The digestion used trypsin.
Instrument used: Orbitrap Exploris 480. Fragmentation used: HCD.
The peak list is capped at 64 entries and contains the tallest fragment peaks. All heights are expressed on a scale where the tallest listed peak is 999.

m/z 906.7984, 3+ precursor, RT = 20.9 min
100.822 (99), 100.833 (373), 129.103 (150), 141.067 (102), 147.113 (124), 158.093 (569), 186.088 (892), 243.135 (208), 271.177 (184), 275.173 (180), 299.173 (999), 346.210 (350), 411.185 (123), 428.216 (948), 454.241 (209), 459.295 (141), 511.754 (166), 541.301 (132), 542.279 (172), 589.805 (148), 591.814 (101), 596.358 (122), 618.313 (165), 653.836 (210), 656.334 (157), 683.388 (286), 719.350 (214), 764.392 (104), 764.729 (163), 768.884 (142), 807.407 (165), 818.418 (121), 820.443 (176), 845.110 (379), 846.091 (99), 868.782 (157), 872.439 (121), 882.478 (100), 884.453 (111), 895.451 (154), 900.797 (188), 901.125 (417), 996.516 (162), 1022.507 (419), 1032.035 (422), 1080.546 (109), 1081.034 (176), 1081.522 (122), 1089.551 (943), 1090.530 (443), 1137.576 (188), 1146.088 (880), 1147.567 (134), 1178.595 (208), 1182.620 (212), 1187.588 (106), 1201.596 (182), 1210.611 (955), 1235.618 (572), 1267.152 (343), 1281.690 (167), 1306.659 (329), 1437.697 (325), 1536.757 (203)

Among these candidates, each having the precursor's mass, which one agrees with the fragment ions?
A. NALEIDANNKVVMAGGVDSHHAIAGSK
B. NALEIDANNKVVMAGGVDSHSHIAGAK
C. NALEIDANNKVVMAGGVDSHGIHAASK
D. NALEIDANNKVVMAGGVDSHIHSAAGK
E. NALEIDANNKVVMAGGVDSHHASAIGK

B, NALEIDANNKVVMAGGVDSHSHIAGAK. b and y ions matched: 33 for A, 37 for B, 33 for C, 35 for D and 34 for E.

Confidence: 0.99
Peaks accounted for: 299.173 -> b3 | 1210.611 -> y24(2+) | 428.216 -> b4 | 1089.551 -> y22(2+) | 186.088 -> b2 | 1146.088 -> y23(2+) | 1235.618 -> y13 | 158.093 -> a2 | 1032.035 -> y21(2+) | 1022.507 -> y10 | 901.125 -> parent-NH3(3+) | 346.210 -> y4 | 1267.152 -> y25(2+) | 1306.659 -> y14 | 1437.697 -> y15 | 683.388 -> y7 | 719.350 -> y15(2+) | 1182.620 -> b11 | 653.836 -> y14(2+) | 454.241 -> y9(2+) | 243.135 -> int. LE | 1178.595 -> y12 | 1536.757 -> y16 | 900.797 -> parent-H2O(3+) | 1137.576 -> y23-NH3(2+) | 271.177 -> a3 | 1201.596 -> y24-H2O(2+) | 275.173 -> y3 | 820.443 -> y8 | 1081.034 -> y22-NH3(2+) | 542.279 -> b10(2+) | 1281.690 -> b12 | 511.754 -> y10(2+) | 807.407 -> y24(3+) | 618.313 -> y13(2+) | 996.516 -> y20(2+) | 656.334 -> b6 | 868.782 -> y26(3+) | 129.103 -> y1-H2O | 589.805 -> y12(2+) | 768.884 -> y16(2+) | 459.295 -> y5 | 541.301 -> b5 | 147.113 -> y1 | 411.185 -> b4-NH3 | 596.358 -> y6 | 818.418 -> y17(2+) | 1080.546 -> y22-H2O(2+) | 591.814 -> b11(2+) | 882.478 -> y18(2+)